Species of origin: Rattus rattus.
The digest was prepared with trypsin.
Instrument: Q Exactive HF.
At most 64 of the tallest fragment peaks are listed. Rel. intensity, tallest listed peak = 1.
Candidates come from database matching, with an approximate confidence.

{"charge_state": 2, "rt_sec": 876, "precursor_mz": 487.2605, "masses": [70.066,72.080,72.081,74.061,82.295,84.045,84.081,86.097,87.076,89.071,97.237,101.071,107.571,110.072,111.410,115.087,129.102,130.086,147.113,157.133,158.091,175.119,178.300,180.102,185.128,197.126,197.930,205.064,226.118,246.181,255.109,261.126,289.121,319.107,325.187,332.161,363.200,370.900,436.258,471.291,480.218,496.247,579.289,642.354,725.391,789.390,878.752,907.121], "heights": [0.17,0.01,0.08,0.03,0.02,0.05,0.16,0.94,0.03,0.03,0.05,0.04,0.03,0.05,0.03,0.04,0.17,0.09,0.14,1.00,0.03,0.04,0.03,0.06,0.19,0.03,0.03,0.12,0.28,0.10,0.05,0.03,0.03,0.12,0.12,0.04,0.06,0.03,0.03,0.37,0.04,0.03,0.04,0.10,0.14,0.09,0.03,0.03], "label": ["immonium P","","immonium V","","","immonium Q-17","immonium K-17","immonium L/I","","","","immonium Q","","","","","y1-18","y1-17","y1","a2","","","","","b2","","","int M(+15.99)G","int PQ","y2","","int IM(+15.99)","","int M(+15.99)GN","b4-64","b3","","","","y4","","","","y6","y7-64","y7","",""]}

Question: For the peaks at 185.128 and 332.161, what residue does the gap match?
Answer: Here the gap is 147.033, a match for methionine (M) with oxidation with its residue mass of 147.035.

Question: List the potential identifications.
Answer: AIM(+15.99)GNPQVK
Confidence: 99%
Other candidates: none in contention